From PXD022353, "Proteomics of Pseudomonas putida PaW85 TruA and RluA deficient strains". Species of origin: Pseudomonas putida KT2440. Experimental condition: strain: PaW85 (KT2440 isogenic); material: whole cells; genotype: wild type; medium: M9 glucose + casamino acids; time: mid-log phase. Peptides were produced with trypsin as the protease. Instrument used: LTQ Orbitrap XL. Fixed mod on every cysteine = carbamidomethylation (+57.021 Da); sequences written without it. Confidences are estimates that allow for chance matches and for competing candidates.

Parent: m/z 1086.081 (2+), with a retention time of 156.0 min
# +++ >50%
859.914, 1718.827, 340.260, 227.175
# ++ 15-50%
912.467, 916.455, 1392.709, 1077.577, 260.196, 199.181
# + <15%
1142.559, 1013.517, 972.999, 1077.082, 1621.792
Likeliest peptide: IIILPNDHLETPHFEVQR
Confidence: strong
Modifications: none | Calculated mass: 2170.1535 Da | Cleavages seen: 7 of 17 | From protein: Ribonuclease E (rne, Q88LM4) | Taxon: Pseudomonas putida
What each peak is: 199.181 -> a2, 227.175 -> b2, 340.260 -> b3, 859.914 -> y14++, 912.467 -> y7, 916.455 -> y15++, 972.999 -> y16++, 1013.517 -> y8, 1077.082 -> precursor-H2O++, 1077.577 -> precursor-NH3++, 1142.559 -> y9, 1392.709 -> y11, 1718.827 -> y14